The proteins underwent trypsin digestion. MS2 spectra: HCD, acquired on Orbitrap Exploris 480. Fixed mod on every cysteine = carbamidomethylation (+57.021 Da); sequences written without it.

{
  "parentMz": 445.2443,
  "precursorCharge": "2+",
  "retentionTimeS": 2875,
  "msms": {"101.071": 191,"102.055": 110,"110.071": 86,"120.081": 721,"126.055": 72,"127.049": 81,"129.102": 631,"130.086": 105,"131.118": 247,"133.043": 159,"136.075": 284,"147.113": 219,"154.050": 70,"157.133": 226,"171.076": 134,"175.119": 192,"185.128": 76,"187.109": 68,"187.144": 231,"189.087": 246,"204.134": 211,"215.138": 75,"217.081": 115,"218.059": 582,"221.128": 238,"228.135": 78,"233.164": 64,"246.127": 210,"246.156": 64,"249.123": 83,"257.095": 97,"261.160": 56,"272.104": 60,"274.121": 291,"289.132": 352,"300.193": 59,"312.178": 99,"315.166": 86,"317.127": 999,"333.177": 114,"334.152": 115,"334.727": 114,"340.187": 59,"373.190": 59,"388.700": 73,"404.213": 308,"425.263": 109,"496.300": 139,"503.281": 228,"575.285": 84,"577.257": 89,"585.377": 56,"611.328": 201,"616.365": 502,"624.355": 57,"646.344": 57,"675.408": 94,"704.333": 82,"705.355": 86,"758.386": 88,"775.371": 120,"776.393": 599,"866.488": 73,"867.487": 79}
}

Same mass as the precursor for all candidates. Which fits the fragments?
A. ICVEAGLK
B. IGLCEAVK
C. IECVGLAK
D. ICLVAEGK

D: ICLVAEGK. Matched b and y ions by option: 6 for A, 3 for B, 3 for C and 9 for D.

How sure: very strong
Peak labels: 102.055 = imm(E), 129.102 = y1-H2O, 130.086 = y1-NH3, 133.043 = imm(C(cam)), 147.113 = y1, 187.109 = y2-NH3, 204.134 = y2, 246.127 = a2, 274.121 = b2, 315.166 = y3-H2O, 333.177 = y3, 373.190 = internal-CLV, 388.700 = y7 2+, 404.213 = y4, 503.281 = y5, 616.365 = y6, 758.386 = y7-H2O, 776.393 = y7
Another precursor seems to contribute: M(+15.99)KAEVFDALHR (3+), giving 175.119 = y1, 312.178 = y2, 425.263 = y3, 496.300 = y4, 575.285 = b5, 611.328 = y5